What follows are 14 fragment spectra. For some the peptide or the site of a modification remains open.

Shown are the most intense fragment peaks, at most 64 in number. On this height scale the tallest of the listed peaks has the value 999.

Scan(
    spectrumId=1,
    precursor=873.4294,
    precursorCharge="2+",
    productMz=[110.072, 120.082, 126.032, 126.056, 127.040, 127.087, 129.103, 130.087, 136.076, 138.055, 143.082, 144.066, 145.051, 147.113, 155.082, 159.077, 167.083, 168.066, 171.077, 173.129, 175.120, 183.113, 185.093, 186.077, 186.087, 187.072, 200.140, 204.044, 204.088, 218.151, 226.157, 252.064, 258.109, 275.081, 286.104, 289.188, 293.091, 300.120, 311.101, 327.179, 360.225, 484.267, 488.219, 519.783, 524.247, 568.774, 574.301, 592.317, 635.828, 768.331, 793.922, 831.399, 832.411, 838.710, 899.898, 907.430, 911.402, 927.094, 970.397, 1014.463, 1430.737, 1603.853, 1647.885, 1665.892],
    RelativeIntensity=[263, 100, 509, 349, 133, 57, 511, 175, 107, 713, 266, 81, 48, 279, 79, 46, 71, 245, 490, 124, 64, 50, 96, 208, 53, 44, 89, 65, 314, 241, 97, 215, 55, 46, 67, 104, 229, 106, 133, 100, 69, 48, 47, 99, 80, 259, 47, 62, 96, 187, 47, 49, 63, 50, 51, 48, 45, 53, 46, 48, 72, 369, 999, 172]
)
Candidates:
- RTS[Phospho]TIEITTAMTAAAK, possible, 55%
- RTST[Phospho]IEITTAMTAAAK, unlikely, 15%
- RT[Phospho]STIEITTAMTAAAK, unlikely, 15%
Interpreted peaks for the leading candidate: y1-H2O = 129.103 | y1-NH3 = 130.087 | y1 = 147.113 | y2-H2O = 200.140 | y2 = 218.151 | y3 = 289.188 | b3-H3PO4 = 327.179 | y4 = 360.225 | b10-H2O 2+ = 568.774 | y6-H2O = 574.301 | y6 = 592.317 | b6 = 768.331 | b14-H3PO4 = 1430.737

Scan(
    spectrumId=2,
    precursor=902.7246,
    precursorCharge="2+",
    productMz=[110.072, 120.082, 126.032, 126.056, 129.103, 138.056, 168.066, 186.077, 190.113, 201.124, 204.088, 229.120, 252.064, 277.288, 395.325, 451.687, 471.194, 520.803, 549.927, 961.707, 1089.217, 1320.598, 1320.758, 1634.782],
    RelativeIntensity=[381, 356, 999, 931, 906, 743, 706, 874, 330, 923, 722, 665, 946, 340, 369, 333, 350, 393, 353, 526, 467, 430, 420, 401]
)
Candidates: none found

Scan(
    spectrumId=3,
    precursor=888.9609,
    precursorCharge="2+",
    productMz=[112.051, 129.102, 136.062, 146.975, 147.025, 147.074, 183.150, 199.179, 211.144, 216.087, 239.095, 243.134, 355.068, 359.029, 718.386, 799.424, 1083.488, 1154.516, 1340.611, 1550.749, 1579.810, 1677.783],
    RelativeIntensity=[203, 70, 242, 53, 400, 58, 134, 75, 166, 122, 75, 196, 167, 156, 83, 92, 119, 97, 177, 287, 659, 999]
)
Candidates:
- ILPISVATQTS[Phospho]PNLDK, likely, 70%
- ILPISVATQT[Phospho]SPNLDK, unlikely, 10%
- anything else, unlikely, 20%
Interpreted peaks for the leading candidate: y1-H2O = 129.102 | a2 = 199.179 | y9 = 1083.488 | y10 = 1154.516 | y12 = 1340.611 | y14 = 1550.749

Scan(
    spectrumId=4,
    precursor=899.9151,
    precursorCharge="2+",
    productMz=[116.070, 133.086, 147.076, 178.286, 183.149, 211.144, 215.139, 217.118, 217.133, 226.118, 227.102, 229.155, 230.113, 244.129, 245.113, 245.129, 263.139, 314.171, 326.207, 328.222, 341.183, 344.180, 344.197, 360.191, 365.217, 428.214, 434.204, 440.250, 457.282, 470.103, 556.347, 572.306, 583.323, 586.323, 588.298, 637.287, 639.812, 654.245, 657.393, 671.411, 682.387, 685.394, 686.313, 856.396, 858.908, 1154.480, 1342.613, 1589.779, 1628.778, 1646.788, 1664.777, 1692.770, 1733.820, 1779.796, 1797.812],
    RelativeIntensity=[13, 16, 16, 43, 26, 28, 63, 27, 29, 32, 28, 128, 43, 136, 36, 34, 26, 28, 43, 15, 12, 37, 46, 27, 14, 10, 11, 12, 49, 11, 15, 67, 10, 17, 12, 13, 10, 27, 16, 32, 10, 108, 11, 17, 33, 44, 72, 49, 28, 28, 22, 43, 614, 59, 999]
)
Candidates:
- EEPM[Oxidation]YTM[Oxidation]VTVEVNPK, possible, 60%
- anything else, possible, 40%
Interpreted peaks: y3-NH3 = 341.183 | y4-NH3 = 440.250 | y4 = 457.282 | y5 = 586.323 | y11-H2O 2+ = 639.812 | y6 = 685.394

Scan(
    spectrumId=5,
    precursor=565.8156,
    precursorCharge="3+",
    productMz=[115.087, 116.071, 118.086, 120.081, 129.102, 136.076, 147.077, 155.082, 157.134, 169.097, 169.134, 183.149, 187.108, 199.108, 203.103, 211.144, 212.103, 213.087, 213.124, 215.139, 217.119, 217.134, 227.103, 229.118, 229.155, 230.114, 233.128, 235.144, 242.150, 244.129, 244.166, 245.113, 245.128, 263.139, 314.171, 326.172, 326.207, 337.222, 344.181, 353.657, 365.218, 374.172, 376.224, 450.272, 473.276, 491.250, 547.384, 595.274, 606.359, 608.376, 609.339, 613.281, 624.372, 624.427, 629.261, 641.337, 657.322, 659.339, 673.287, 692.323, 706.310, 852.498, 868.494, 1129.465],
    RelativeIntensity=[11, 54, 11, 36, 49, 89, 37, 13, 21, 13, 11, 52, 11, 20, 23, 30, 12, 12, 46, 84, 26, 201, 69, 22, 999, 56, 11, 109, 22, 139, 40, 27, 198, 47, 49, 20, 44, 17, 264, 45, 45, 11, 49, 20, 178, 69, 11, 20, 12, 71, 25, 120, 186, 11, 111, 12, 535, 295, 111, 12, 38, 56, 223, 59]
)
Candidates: unassigned

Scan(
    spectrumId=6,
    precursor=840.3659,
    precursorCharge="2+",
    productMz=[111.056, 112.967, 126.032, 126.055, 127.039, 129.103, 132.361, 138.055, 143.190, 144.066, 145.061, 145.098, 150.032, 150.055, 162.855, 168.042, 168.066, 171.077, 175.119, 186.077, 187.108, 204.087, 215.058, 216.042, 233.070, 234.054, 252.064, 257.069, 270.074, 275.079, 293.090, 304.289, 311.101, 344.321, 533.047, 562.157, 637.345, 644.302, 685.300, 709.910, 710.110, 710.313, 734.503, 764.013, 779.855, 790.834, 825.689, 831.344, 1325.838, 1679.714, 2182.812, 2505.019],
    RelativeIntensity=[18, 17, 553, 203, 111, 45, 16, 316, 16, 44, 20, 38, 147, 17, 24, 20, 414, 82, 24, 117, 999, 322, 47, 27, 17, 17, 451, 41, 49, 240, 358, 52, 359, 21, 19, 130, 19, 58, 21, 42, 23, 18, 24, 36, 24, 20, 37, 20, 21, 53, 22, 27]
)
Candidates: unassigned

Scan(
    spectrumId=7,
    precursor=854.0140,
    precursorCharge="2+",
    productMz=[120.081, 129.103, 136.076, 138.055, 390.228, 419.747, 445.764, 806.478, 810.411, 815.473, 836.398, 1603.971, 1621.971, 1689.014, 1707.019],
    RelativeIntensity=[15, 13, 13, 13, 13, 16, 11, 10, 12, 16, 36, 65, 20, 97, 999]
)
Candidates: no confident match

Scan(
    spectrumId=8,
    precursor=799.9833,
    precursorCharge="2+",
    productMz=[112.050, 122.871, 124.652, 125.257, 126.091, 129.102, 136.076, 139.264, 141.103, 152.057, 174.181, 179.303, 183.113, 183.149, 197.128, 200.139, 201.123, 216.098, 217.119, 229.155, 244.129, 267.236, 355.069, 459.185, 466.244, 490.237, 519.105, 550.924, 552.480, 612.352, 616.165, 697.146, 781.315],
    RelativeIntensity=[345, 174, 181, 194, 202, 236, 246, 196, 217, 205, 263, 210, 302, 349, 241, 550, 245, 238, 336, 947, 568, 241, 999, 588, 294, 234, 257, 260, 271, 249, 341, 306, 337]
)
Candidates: unknown

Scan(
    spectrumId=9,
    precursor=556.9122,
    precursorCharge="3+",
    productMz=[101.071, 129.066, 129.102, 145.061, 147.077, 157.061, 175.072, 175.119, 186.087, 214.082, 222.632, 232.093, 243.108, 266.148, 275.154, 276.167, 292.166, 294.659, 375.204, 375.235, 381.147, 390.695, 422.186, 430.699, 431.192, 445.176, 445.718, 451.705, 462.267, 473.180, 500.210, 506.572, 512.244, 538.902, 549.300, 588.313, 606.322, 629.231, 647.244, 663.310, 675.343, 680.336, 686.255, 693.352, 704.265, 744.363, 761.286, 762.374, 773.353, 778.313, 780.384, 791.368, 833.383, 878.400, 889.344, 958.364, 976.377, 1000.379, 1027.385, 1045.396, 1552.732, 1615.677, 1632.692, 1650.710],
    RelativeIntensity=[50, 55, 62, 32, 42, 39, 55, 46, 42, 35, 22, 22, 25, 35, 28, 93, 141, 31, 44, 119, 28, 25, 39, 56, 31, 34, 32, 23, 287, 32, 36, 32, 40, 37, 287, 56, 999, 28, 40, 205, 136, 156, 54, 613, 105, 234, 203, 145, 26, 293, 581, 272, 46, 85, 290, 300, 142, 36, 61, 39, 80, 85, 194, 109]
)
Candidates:
- KYT[Phospho]SSGGQSSGSSVTR, probable, 90%
- KYTS[Phospho]SGGQSSGSSVTR, unlikely, 5%
Calculated mass: 1667.7152 Da; Precursor error: -0.3 ppm; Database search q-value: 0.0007; Residues whose order the peaks leave open: K1-Y2
Interpreted peaks for the leading candidate: immonium Q = 101.071 | int(SG) = 145.061 | int(SS-CO) = 147.077 | int(SS-H2O) = 157.061 | int(SS) = 175.072 | y1 = 175.119 | int(GQ) = 186.087 | int(SSG-H2O) = 214.082 | y4-H2O 2+ = 222.632 | int(SSG) = 232.093 | int(GGQ) = 243.108 | y5-H2O 2+ = 266.148 | y5 2+ = 275.154 | y2 = 276.167 | b2 = 292.166 | y6-H2O 2+ = 294.659 | b3-H3PO4 = 375.204 | y3 = 375.235 | b7 2+ = 381.147 | y8 2+ = 390.695 | b8 2+ = 445.176 | y9-H2O 2+ = 445.718 | y4 = 462.267 | b3 = 473.180 | y5 = 549.300 | y6-H2O = 588.313 | y6 = 606.322 | b5-H2O = 629.231 | b5 = 647.244 | b7-H3PO4 = 663.310 | y7-H2O = 675.343 | b6-H2O = 686.255 | y7 = 693.352 | b6 = 704.265 | b7 = 761.286 | y8-H2O = 762.374 | y8 = 780.384 | b8-H3PO4 = 791.368 | b9-H3PO4 = 878.400 | b8 = 889.344 | b9-H2O = 958.364 | b9 = 976.377 | b10-H2O = 1045.396

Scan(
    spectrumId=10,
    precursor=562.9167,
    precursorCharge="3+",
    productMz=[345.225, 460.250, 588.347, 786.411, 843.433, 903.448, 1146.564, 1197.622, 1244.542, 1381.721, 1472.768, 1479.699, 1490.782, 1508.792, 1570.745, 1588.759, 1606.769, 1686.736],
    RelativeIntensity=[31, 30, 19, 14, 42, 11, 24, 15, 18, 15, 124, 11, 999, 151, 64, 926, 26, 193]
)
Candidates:
- HRLS[Phospho]TAGS[Phospho]EKDLGR, likely, 65%
- HRLST[Phospho]AGS[Phospho]EKDLGR, unlikely, 25%
- anything else, unlikely, 10%
Interpreted peaks for the leading candidate: y3 = 345.225 | y4 = 460.250 | y5 = 588.347 | y7-H3PO4 = 786.411 | y8-H3PO4 = 843.433 | b11-H3PO4 = 1244.542 | p = 1686.736

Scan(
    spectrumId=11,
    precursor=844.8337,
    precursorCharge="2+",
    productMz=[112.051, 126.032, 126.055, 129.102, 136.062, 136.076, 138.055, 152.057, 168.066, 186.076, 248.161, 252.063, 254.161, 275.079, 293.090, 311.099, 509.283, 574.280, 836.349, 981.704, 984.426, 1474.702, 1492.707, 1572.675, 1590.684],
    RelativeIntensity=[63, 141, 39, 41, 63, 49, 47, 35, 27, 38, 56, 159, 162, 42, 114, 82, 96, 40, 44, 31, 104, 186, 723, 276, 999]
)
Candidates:
- RPSS[Phospho]VPS[Phospho]EDYYTK, possible, 60%
- RPS[Phospho]SVPS[Phospho]EDYYTK, unlikely, 30%
Interpreted peaks for the leading candidate: y1-H2O = 129.102 | immonium Y = 136.076 | y2 = 248.161 | b2 = 254.161 | b5-H3PO4 = 509.283 | y4 = 574.280 | y8-H3PO4 = 984.426

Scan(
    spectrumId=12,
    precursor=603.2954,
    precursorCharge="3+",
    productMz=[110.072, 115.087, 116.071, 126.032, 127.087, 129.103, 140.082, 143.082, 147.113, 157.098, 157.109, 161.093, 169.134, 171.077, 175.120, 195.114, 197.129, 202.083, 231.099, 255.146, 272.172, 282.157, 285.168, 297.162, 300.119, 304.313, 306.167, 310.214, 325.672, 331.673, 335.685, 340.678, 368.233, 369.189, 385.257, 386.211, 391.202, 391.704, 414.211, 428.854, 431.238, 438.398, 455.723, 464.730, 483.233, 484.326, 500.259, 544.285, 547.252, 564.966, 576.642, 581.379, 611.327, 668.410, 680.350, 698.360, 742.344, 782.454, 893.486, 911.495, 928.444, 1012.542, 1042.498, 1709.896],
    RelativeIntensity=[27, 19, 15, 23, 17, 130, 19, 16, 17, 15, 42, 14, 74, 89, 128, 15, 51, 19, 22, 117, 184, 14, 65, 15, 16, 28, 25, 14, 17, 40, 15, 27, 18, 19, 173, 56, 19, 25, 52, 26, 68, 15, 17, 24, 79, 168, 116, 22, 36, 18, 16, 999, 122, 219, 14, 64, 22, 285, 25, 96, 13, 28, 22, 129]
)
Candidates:
- RQES[Phospho]KSTENSPVLPR, confident, 98%
Calculated mass: 1806.8625 Da; Precursor error: +1.0 ppm; Residues whose order the peaks leave open: R1-Q2, S4-S6
Interpreted peaks: y1-H2O = 157.109 | int(PV-CO) = 169.134 | y1 = 175.120 | int(PV) = 197.129 | int(NS) = 202.083 | int(TE) = 231.099 | y2-NH3 = 255.146 | y2 = 272.172 | b2 = 285.168 | b5-H3PO4 2+ = 306.167 | int(PVL) = 310.214 | y3-NH3 = 368.233 | y3 = 385.257 | b3 = 414.211 | b8-H3PO4 2+ = 464.730 | b4-H3PO4 = 483.233 | y4 = 484.326 | y5 = 581.379 | b5-H3PO4 = 611.327 | y6 = 668.410 | b6-H3PO4 = 698.360 | y7 = 782.454 | y8-H2O = 893.486 | y8 = 911.495 | b8-H3PO4 = 928.444 | y9 = 1012.542 | b9-H3PO4 = 1042.498

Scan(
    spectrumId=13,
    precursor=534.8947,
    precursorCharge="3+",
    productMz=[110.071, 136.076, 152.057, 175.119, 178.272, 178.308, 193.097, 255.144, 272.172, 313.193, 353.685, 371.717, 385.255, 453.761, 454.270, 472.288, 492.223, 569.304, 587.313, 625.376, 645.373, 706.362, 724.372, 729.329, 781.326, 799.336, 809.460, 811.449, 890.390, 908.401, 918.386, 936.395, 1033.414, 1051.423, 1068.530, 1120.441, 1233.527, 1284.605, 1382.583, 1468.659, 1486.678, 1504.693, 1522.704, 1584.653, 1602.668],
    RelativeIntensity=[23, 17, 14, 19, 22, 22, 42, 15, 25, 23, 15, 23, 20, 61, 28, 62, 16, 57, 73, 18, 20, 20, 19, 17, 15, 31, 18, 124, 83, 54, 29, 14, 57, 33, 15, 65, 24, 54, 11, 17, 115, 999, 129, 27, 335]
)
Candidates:
- GYDRYGSHDS[Phospho]LPR, likely, 70%
- GYDRYGS[Phospho]HDSLPR, unlikely, 30%
Interpreted peaks for the leading candidate: immonium H = 110.071 | immonium Y = 136.076 | y1 = 175.119 | a2 = 193.097 | y2-NH3 = 255.144 | y2 = 272.172 | y6-H3PO4 2+ = 353.685 | y3 = 385.255 | b4 = 492.223 | y5-H3PO4 = 569.304 | y6-H3PO4 = 706.362 | b7-H2O = 781.326 | b7 = 799.336 | a8 = 908.401 | b8-H2O = 918.386 | b8 = 936.395 | b9-H2O = 1033.414 | b9 = 1051.423 | b10-H3PO4 = 1120.441 | b11-H3PO4 = 1233.527 | y11-H3PO4 = 1284.605 | y11 = 1382.583 | p = 1602.668

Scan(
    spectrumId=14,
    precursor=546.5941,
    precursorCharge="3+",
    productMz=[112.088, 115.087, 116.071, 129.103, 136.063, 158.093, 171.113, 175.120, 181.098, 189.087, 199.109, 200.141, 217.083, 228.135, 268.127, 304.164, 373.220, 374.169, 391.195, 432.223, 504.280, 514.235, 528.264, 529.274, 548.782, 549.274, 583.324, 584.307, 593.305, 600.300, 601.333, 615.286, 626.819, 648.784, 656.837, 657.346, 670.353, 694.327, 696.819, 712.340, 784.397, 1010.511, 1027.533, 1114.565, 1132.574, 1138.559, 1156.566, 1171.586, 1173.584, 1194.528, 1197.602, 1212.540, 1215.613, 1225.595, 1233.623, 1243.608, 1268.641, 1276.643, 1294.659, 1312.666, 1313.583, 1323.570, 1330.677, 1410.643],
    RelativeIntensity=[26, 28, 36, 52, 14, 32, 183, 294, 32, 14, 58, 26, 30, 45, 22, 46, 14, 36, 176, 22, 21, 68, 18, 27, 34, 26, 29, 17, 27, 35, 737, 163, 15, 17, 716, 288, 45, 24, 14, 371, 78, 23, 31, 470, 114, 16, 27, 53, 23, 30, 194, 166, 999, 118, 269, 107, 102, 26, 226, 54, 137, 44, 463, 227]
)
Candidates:
- GGIPTSSRNS[Phospho]PISER, confident, 99%
Calculated mass: 1636.7570 Da; Precursor error: +2.1 ppm; Residues whose order the peaks leave open: G1-I3, R8-S10
Interpreted peaks: immonium R-NH3 = 112.088 | y1-NH3 = 158.093 | int(GI) = 171.113 | y1 = 175.120 | int(PT-H2O) = 181.098 | int(TS) = 189.087 | int(PT) = 199.109 | a3 = 200.141 | int(SE) = 217.083 | b3 = 228.135 | y2 = 304.164 | y3-NH3 = 374.169 | y3 = 391.195 | int(TSSR) = 432.223 | y4 = 504.280 | int(PTSSR) = 529.274 | y5-H2O = 583.324 | y5-NH3 = 584.307 | b7 = 600.300 | y5 = 601.333 | b12-H2O 2+ = 615.286 | y11-NH3 2+ = 648.784 | y12-H3PO4 2+ = 656.837 | y6-H3PO4 = 670.353 | y12-H2O 2+ = 696.819 | y7-H3PO4 = 784.397 | y9-H3PO4 = 1027.533 | y10-H3PO4 = 1114.565 | y10-H2O = 1194.528 | y10 = 1212.540 | y11-H3PO4 = 1215.613 | y12-H3PO4 = 1312.666 | y11 = 1313.583 | y12 = 1410.643

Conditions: The sample was taken from Exaiptasia diaphana. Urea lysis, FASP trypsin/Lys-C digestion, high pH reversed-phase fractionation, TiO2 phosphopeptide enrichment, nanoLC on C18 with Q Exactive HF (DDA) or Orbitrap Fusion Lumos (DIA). Enzymatic digestion was performed using trypsin. The peak lists were processed by MaxQuant, which moves fragments of known charge to their 1+ m/z.